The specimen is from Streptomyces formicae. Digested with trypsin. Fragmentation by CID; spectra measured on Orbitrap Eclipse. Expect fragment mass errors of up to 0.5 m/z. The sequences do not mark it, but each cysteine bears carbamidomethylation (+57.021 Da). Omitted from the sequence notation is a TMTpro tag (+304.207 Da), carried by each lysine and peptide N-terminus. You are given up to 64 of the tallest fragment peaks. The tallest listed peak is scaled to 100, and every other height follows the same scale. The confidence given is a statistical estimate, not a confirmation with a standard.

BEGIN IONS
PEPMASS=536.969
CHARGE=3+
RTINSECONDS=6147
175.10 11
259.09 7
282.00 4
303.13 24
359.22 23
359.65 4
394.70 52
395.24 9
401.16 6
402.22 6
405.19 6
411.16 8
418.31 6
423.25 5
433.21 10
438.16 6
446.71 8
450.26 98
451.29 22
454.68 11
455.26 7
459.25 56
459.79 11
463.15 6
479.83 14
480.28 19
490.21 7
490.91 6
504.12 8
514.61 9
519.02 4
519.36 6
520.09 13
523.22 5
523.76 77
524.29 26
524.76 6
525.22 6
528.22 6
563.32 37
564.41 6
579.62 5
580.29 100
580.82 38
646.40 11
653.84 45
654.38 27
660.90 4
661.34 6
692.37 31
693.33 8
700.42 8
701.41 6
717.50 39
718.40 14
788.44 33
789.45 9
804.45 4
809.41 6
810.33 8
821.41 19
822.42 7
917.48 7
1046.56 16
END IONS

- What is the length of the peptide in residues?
  Residue count: 11.

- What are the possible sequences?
  ILDAAEELFQR
Assignment confidence: 0.99

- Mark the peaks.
  175.10,y(1) +R
303.13,y(2) +Q
450.26,y(3) +F
563.32,y(4) +L
692.37,y(5) +E
821.41,y(6) +E
411.16,y(6)^2+
446.71,y(7)^2+ +A
418.31,b(1) +I
646.40,b(3) +LD
717.50,b(4) +A
359.22,b(4)^2+
788.44,b(5) +A
394.70,b(5)^2+
917.48,b(6) +E
459.25,b(6)^2+
1046.56,b(7) +E
523.76,b(7)^2+
580.29,b(8)^2+ +L
653.84,b(9)^2+ +F
433.21,y(3)-17
402.22,y(6)-18^2+
451.29,y(3) isotope
564.41,y(4) isotope
693.33,y(5) isotope
718.40,b(4) isotope
789.45,b(5) isotope
822.42,y(6) isotope